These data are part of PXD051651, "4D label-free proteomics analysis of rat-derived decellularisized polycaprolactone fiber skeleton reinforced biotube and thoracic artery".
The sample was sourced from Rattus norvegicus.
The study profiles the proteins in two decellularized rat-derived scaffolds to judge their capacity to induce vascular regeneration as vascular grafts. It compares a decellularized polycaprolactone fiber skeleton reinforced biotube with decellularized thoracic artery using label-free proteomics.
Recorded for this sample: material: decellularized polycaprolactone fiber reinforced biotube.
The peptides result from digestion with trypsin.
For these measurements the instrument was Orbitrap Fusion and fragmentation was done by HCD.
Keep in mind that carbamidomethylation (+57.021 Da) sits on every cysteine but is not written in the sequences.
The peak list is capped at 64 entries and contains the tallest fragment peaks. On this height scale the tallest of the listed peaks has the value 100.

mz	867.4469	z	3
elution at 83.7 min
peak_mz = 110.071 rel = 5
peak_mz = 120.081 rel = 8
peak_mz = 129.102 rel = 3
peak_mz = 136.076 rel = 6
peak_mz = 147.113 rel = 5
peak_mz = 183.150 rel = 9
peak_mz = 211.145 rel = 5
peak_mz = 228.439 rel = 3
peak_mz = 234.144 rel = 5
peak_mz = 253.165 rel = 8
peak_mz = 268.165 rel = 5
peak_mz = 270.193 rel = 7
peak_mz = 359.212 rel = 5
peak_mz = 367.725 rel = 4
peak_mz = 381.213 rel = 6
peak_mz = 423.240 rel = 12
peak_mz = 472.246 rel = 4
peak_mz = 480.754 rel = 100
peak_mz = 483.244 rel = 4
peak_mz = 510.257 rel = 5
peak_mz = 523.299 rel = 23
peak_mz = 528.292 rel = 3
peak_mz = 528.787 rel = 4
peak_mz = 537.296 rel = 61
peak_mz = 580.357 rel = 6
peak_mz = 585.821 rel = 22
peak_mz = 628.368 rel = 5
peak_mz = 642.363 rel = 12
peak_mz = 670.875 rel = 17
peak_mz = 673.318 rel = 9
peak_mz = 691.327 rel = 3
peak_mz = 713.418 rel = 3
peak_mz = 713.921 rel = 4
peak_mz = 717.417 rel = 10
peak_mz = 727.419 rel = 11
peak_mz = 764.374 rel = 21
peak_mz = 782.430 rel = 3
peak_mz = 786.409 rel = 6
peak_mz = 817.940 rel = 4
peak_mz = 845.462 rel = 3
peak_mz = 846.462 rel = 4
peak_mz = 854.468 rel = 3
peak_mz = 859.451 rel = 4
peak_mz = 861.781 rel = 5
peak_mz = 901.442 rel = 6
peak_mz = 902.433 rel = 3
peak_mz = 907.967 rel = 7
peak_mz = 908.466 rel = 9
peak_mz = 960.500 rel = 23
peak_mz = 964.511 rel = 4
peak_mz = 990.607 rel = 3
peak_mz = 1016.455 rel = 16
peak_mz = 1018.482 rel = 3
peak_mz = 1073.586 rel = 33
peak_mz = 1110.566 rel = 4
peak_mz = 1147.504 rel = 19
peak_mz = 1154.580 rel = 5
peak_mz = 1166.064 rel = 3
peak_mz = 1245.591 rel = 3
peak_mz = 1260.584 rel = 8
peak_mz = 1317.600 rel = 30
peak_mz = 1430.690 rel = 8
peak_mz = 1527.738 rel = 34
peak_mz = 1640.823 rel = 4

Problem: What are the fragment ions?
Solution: 480.754 b9^2 | 537.296 b10^2 | 1527.738 y13 | 1073.586 b10 | 1317.600 y11 | 960.500 b9 | 585.821 b11^2 | 764.374 y13^2 | 1147.504 y9 | 670.875 b13^2 | 1016.455 y8 | 642.363 b12^2 | 423.240 b8^2 | 727.419 b14^2 | 717.417 b7 | 908.466 b17^2 13C | 673.318 y5 | 183.150 int LP-CO | 1430.690 y12 | 1260.584 y10 | 120.081 immonium F | 253.165 b2-NH3 | 270.193 b2 | 907.967 b17^2 | 136.076 immonium Y | 580.357 b6 | 786.409 y6 | 381.213 y3 | 268.165 int PLG | 359.212 b7^2 | 211.145 int LP | 147.113 y1 | 234.144 y2 | 110.071 immonium H | 510.257 y4 | 528.787 b10-NH3^2 | 1110.566 b20^2 | 472.246 b9-NH3^2 | 1640.823 y14 | 964.511 b18^2 | 129.102 y1-H2O | 1166.064 y21^2 | 528.292 b10-H2O^2

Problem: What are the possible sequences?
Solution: IRPGGVHQDLPLGLMDDIYEFSK
Certainty: confident, 99%

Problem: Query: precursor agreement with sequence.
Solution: By calculation the m/z is 867.4441, which means an error of +3.2 ppm.

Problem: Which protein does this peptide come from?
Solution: NADH dehydrogenase [ubiquinone] iron-sulfur protein 2, mitochondrial (Ndufs2, Q641Y2), residues 227 to 249; number of other genes with the same peptide: 1.

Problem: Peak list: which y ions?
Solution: y1, y2, y3, y4, y5, y6, y8, y9, y10, y11, y12, y13, y14 and y21.

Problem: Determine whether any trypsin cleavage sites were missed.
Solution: No, none.